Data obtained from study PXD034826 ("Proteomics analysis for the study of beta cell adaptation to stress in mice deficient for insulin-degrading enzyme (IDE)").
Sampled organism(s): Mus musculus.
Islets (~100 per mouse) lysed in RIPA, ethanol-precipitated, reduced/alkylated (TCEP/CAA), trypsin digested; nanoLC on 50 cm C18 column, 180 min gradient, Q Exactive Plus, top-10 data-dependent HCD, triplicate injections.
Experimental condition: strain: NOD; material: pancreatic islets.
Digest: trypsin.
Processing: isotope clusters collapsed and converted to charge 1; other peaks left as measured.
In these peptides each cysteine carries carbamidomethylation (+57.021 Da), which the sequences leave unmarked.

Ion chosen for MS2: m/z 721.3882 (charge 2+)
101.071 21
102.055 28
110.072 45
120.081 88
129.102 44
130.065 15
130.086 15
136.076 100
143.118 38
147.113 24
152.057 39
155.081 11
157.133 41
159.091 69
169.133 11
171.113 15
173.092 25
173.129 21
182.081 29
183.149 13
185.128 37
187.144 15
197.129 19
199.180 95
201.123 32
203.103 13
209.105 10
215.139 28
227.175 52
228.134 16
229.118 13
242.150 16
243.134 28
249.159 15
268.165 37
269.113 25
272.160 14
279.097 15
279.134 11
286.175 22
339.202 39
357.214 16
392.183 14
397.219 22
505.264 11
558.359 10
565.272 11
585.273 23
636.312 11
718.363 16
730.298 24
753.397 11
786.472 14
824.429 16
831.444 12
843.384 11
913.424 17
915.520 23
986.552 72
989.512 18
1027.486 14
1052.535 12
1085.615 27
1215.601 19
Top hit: LLYDLADQLHAAV - 90%
Formula: C66H104N16O20
Precursor mass error: +0.4 ppm
Intensity explained: 26%
Bond coverage: 5 of 12
Source protein: Electron transfer flavoprotein subunit alpha, mitochondrial (Etfa, Q99LC5)
Residues: 233-245
Taxon: Mus musculus
Measured neutral mass: 1440.762 Da
Residues whose order the peaks leave open: A6-L9, H10-V13
Fragment ions:
397.219 y4
824.429 y8
1052.535 y10
1215.601 y11
227.175 b2
505.264 b4
171.113 y2-H2O
242.150 y3-H2O
199.180 a2
392.183 int LYD
101.071 imm(Q)
110.072 imm(H)
136.076 imm(Y)